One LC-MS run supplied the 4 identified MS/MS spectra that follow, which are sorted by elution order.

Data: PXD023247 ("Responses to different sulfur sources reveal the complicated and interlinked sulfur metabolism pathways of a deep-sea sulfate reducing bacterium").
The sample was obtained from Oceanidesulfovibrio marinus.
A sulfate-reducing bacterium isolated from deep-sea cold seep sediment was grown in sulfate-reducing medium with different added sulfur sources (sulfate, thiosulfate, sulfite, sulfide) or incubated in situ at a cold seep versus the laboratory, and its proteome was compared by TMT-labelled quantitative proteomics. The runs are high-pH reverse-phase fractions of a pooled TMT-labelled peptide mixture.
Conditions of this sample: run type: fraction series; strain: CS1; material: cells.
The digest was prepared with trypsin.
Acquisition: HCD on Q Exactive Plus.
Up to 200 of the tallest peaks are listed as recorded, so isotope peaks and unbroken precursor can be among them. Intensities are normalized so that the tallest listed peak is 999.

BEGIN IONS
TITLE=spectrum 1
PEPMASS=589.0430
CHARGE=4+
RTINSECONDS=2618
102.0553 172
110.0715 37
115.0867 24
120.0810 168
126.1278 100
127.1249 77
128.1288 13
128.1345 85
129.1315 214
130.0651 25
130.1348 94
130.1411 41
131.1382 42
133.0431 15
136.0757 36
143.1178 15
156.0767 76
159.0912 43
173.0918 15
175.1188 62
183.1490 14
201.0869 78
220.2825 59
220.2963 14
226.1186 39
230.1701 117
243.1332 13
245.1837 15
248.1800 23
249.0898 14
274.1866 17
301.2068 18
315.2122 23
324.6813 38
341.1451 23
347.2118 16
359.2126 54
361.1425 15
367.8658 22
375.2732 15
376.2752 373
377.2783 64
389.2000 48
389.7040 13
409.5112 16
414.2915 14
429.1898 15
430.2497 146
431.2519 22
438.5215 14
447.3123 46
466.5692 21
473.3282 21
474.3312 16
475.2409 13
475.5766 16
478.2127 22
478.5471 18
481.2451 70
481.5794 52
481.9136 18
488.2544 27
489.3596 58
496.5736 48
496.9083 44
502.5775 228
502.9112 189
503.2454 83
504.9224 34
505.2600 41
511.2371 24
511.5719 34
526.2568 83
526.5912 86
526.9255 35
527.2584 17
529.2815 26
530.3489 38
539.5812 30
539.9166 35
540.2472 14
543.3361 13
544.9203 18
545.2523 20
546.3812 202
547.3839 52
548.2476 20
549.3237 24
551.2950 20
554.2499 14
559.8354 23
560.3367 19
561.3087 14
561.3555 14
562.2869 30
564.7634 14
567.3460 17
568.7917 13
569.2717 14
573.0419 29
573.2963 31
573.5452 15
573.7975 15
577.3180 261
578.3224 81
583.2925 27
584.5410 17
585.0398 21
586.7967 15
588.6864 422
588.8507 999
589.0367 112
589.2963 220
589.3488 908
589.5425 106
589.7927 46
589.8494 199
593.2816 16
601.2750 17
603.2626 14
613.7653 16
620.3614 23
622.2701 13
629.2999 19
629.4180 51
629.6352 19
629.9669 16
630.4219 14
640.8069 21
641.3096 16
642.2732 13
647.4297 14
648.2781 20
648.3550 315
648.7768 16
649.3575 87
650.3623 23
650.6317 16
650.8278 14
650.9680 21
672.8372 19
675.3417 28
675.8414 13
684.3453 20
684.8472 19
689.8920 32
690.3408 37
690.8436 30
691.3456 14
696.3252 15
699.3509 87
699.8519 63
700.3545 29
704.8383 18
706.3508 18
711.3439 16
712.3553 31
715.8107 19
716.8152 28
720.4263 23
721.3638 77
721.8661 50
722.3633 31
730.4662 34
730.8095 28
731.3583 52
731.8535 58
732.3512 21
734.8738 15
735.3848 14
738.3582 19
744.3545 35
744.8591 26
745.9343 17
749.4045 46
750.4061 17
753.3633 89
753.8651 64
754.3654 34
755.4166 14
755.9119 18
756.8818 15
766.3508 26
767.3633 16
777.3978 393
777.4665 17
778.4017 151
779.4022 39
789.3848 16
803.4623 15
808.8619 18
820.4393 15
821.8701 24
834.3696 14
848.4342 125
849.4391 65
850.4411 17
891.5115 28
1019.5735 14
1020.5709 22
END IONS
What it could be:
1) [+229.1629]-EAFAEAPQDSFVTM[+15.9949]GIK[+229.1629], carrying a calcium ion in place of two protons (+37.947 Da) at an undetermined site [good]
Protein: DUF4198 domain-containing protein (DQK91_18590, A0A6P1ZCS2)
Organism: Oceanidesulfovibrio marinus
Peaks accounted for: 102.0553 (immonium E); 120.0810 (immonium F); 126.1278 (reporter); 127.1249 (reporter); 128.1288 (reporter); 128.1345 (reporter); 129.1315 (reporter); 130.1348 (reporter); 130.1411 (reporter); 131.1382 (reporter); 173.0918 (int AE-28); 201.0869 (int AE); 226.1186 (int PQ); 230.1701 (cleaved tag); 245.1837 (y2^2); 249.0898 (int TM[+15.9949]); 315.2122 (y4-64^2); 347.2118 (y4^2); 359.2126 (b1); 376.2752 (y1); 377.2783 (y1 iso1); 430.2497 (b2); 431.2519 (b2 iso1); 489.3596 (y2); 546.3812 (y3); 547.3839 (y3 iso1); 549.3237 (a3); 573.0419 (prec-64^4); 573.2963 (prec-64^4 iso1); 573.5452 (prec-64^4 iso2); 573.7975 (prec-64^4 iso3); 577.3180 (b3); 578.3224 (b3 iso1); 584.5410 (prec-18^4); 620.3614 (a4); 629.4180 (y4-64); 630.4219 (y4-64 iso1); 640.8069 (y9^2); 641.3096 (y9^2 iso1); 648.3550 (b4); 649.3575 (b4 iso1); 650.3623 (b4 iso2); 672.8372 (y10-64^2); 696.3252 (y10-17^2); 704.8383 (y10^2); 721.3638 (y11-64^2); 721.8661 (y11-64^2 iso1); 722.3633 (y11-64^2 iso2); 730.4662 (y5-64); 744.3545 (y11-18^2); 744.8591 (y11-18^2 iso1); 749.4045 (a5); 750.4061 (a5 iso1); 753.3633 (y11^2); 753.8651 (y11^2 iso1); 754.3654 (y11^2 iso2); 777.3978 (b5); 778.4017 (b5 iso1); 779.4022 (b5 iso2); 820.4393 (a6); 848.4342 (b6); 849.4391 (b6 iso1); 850.4411 (b6 iso2)

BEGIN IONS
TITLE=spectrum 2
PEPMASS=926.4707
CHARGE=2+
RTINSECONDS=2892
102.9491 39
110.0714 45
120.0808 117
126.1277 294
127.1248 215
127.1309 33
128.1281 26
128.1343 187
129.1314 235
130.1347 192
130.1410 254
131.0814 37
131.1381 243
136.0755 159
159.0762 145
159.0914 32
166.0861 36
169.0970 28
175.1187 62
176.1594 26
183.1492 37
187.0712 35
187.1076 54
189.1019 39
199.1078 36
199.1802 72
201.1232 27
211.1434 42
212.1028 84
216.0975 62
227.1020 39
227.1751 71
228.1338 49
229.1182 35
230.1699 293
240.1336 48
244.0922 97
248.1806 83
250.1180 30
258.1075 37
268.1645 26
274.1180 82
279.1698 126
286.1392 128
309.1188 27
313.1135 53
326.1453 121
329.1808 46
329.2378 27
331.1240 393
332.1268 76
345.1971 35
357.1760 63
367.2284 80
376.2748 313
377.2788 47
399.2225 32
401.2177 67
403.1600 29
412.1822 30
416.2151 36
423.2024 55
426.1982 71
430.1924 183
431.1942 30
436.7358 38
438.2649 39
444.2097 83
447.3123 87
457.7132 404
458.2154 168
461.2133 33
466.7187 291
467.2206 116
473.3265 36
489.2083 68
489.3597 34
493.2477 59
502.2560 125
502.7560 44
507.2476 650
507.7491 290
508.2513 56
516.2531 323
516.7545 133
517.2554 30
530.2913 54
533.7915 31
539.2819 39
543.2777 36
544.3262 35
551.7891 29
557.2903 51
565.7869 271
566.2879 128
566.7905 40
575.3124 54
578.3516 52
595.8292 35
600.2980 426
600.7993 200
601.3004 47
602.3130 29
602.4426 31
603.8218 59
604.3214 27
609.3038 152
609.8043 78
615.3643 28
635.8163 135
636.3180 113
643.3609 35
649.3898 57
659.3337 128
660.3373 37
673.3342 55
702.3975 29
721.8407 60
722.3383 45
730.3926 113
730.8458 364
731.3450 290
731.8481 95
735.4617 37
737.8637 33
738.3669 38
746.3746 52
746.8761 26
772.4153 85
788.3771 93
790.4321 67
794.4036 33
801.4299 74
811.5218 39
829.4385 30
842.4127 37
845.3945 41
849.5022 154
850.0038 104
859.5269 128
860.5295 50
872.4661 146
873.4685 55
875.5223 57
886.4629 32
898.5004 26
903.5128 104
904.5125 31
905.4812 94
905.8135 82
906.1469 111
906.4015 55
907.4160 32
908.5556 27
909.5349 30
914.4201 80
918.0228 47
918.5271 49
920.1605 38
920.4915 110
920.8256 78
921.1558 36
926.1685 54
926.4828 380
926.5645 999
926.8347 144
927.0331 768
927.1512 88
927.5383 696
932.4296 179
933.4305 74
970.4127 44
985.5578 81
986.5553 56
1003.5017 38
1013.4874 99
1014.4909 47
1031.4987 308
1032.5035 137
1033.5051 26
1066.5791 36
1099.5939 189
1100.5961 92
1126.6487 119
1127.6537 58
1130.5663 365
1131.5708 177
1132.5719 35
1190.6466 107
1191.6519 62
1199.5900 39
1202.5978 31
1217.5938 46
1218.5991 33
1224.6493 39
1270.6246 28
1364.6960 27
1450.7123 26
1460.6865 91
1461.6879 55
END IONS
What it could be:
1) [+229.1629]-HYEEGSVVSAGDLLF [firm]
Chemical formula: C81[13C]4H127N18[15N]O27
Calculated mass: 1850.9253 Da
Precursor error: +0.8 ppm
Protein: Efflux RND transporter periplasmic adaptor subunit (DQK91_15645, A0A6P1ZHR5)
Organism: Oceanidesulfovibrio marinus
Residues whose order the peaks leave open: A10-G11
Peaks accounted for: 110.0714 (immonium H); 120.0808 (immonium F); 126.1277 (reporter); 127.1248 (reporter); 127.1309 (reporter); 128.1281 (reporter); 128.1343 (reporter); 129.1314 (reporter); 130.1347 (reporter); 130.1410 (reporter); 131.0814 (int SA-28); 131.1381 (reporter); 136.0755 (immonium Y); 159.0762 (int SA); 166.0861 (y1); 169.0970 (int SV-18); 187.0712 (int EG); 187.1076 (int SV); 199.1802 (int LL-28); 201.1232 (int DL-28); 216.0975 (int SAG); 227.1751 (int LL); 229.1182 (int DL); 230.1699 (cleaved tag); 244.0922 (int AGD); 279.1698 (y2); 286.1392 (int GDL); 331.1240 (int SAGD); 332.1268 (int SAGD iso1); 357.1760 (int AGDL); 367.2284 (b1); 399.2225 (int GDLL); 507.2476 (b7-18^2); 507.7491 (b7-18^2 iso1); 508.2513 (b7-18^2 iso2); 516.2531 (b7^2); 516.7545 (b7^2 iso1); 517.2554 (b7^2 iso2); 530.2913 (b2); 565.7869 (b8^2); 566.2879 (b8^2 iso1); 566.7905 (b8^2 iso2); 600.2980 (b9-18^2); 600.7993 (b9-18^2 iso1); 601.3004 (b9-18^2 iso2); 609.3038 (b9^2); 609.8043 (b9^2 iso1); 635.8163 (b10-18^2); 636.3180 (b10-18^2 iso1); 659.3337 (b3); 660.3373 (b3 iso1); 673.3342 (b11^2); 721.8407 (b12-18^2); 722.3383 (b12-18^2 iso1); 730.8458 (b12^2); 731.3450 (b12^2 iso1); 731.8481 (b12^2 iso2); 788.3771 (b4); 845.3945 (b5); 914.4201 (b6-18); 932.4296 (b6); 933.4305 (b6 iso1); 1003.5017 (a7); 1013.4874 (b7-18); 1014.4909 (b7-18 iso1); 1031.4987 (b7); 1032.5035 (b7 iso1); 1033.5051 (b7 iso2); 1130.5663 (b8); 1131.5708 (b8 iso1); 1132.5719 (b8 iso2); 1199.5900 (b9-18); 1217.5938 (b9); 1218.5991 (b9 iso1); 1270.6246 (b10-18); 1460.6865 (b12); 1461.6879 (b12 iso1)

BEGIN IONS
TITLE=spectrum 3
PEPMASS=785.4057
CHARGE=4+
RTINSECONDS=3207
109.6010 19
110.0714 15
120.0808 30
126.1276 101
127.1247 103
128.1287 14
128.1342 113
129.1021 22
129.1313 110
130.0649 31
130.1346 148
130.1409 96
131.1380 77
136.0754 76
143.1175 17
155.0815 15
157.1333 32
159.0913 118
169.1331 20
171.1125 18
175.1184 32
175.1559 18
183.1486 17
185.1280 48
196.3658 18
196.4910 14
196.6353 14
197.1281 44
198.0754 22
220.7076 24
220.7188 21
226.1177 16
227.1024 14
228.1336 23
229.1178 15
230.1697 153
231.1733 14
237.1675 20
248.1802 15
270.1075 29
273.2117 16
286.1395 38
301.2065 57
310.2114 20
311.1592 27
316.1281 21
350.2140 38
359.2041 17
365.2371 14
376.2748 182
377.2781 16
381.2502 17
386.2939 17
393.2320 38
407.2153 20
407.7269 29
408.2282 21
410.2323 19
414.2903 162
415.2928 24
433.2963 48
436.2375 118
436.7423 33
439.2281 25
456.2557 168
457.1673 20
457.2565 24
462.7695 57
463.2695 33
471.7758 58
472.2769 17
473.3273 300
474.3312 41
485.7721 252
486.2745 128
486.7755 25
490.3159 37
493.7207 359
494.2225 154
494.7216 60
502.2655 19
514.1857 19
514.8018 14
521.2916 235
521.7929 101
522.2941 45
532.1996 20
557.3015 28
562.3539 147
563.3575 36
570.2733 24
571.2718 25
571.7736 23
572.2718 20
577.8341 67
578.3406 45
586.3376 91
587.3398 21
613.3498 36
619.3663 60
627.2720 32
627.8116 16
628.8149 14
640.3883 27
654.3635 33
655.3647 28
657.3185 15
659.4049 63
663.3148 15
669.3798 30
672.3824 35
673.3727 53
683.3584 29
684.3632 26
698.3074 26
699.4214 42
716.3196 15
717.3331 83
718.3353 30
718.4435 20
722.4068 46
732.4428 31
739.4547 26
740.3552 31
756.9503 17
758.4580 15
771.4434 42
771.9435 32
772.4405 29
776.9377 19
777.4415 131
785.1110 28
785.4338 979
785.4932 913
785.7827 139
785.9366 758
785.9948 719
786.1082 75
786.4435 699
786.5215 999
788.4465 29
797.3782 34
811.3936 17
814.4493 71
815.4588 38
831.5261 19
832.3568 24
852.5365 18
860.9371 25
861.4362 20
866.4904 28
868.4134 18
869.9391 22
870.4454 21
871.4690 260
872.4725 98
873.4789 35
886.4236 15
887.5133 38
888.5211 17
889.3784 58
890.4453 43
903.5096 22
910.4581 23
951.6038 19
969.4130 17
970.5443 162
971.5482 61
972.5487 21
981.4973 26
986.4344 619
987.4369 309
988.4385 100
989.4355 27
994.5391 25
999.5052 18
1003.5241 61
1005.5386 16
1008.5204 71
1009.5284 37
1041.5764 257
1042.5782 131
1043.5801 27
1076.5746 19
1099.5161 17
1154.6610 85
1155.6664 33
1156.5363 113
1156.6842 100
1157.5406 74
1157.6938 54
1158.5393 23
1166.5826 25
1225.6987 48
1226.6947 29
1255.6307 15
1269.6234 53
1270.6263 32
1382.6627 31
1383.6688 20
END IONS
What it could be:
1) [+229.1629]-DLQLDGVAIAGTGN[+0.9840]GSGLLGLPGDC[+57.0215]TPPSR [good]
Chemical formula: C130[13C]4H221N36[15N]O47S
Calculated mass: 3137.5866 Da
Precursor error: +2.3 ppm
Residues whose order the peaks leave open: D1-Q3, G11-L18, P28-S29
Peaks accounted for: 126.1276 (reporter); 127.1247 (reporter); 128.1287 (reporter); 128.1342 (reporter); 129.1313 (reporter); 130.1346 (reporter); 130.1409 (reporter); 131.1380 (reporter); 175.1184 (y1); 228.1336 (int GVA); 230.1697 (cleaved tag); 231.1733 (cleaved tag iso1); 270.1075 (int PGD); 286.1395 (int LDG); 359.2041 (y3); 381.2502 (int LGLP); 439.2281 (y4-17); 456.2557 (y4); 457.2565 (y4 iso1); 493.7207 (y9^2); 494.2225 (y9^2 iso1); 494.7216 (y9^2 iso2); 557.3015 (y5); 586.3376 (b3); 587.3398 (b3 iso1); 699.4214 (b4); 717.3331 (y6); 718.3353 (y6 iso1); 814.4493 (b5); 815.4588 (b5 iso1); 832.3568 (y7); 871.4690 (b6); 872.4725 (b6 iso1); 873.4789 (b6 iso2); 889.3784 (y8); 969.4130 (y9-17); 970.5443 (b7); 971.5482 (b7 iso1); 972.5487 (b7 iso2); 986.4344 (y9); 987.4369 (y9 iso1); 988.4385 (y9 iso2); 989.4355 (y9 iso3); 1041.5764 (b8); 1042.5782 (b8 iso1); 1043.5801 (b8 iso2); 1099.5161 (y10); 1154.6610 (b9); 1155.6664 (b9 iso1); 1156.5363 (y11); 1157.5406 (y11 iso1); 1158.5393 (y11 iso2); 1225.6987 (b10); 1226.6947 (b10 iso1); 1269.6234 (y12); 1270.6263 (y12 iso1)

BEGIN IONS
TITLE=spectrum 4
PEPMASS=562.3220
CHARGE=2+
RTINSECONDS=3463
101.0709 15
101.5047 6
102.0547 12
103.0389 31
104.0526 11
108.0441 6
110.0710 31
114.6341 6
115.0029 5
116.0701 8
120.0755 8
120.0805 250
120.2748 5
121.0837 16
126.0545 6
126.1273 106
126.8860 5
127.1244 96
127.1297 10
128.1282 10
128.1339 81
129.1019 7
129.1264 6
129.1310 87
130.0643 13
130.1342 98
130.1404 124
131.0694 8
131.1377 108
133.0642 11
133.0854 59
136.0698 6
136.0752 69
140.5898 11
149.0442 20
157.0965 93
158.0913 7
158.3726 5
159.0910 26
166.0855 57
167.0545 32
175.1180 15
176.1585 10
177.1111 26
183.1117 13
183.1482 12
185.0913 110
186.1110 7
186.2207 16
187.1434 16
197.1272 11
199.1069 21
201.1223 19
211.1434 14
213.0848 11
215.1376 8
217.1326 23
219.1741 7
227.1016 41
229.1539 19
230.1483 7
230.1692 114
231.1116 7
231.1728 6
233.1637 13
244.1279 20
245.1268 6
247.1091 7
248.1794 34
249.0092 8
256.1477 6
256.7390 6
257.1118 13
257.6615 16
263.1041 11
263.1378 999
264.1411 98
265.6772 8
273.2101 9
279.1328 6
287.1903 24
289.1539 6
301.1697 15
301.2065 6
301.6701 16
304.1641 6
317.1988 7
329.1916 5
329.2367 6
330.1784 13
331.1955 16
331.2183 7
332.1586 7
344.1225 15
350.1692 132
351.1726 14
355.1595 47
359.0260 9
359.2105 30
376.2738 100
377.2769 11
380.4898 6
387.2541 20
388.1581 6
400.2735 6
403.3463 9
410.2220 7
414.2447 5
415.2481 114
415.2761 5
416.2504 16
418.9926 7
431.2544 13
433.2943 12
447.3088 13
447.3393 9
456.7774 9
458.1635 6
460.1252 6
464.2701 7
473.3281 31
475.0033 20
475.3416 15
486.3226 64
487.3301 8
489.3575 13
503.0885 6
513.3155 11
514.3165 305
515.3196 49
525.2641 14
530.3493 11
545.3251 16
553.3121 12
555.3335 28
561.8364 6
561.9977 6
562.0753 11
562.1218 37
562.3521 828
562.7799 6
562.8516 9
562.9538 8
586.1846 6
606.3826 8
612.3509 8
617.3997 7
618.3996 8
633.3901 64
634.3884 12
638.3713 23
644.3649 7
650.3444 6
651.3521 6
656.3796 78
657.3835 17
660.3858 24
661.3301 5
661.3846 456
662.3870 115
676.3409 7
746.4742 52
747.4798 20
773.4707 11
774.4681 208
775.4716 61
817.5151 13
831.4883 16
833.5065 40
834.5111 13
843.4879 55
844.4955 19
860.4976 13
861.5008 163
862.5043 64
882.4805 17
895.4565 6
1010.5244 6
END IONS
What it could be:
1) [+229.1629]-GQVFISPF [firm]
Chemical formula: C52[13C]4H83N10[15N]O13
Calculated mass: 1122.6276 Da
Precursor error: +1.6 ppm
Residues whose order the peaks leave open: none
Peaks accounted for: 101.0709 (immonium Q); 120.0805 (immonium F); 121.0837 (immonium F iso1); 126.1273 (reporter); 127.1244 (reporter); 127.1297 (reporter); 128.1282 (reporter); 128.1339 (reporter); 129.1264 (reporter); 129.1310 (reporter); 130.1342 (reporter); 130.1404 (reporter); 131.1377 (reporter); 157.0965 (int SP-28); 166.0855 (y1); 183.1117 (int IS-18); 185.0913 (int SP); 201.1223 (int IS); 230.1692 (cleaved tag); 231.1728 (cleaved tag iso1); 245.1268 (y2-18); 263.1378 (y2); 264.1411 (y2 iso1); 287.1903 (b1); 332.1586 (y3-18); 350.1692 (y3); 351.1726 (y3 iso1); 387.2541 (a2); 415.2481 (b2); 416.2504 (b2 iso1); 486.3226 (a3); 487.3301 (a3 iso1); 514.3165 (b3); 515.3196 (b3 iso1); 553.3121 (prec-18^2); 633.3901 (a4); 634.3884 (a4 iso1); 661.3846 (b4); 662.3870 (b4 iso1); 746.4742 (a5); 747.4798 (a5 iso1); 774.4681 (b5); 775.4716 (b5 iso1); 833.5065 (a6); 834.5111 (a6 iso1); 843.4879 (b6-18); 844.4955 (b6-18 iso1); 861.5008 (b6); 862.5043 (b6 iso1)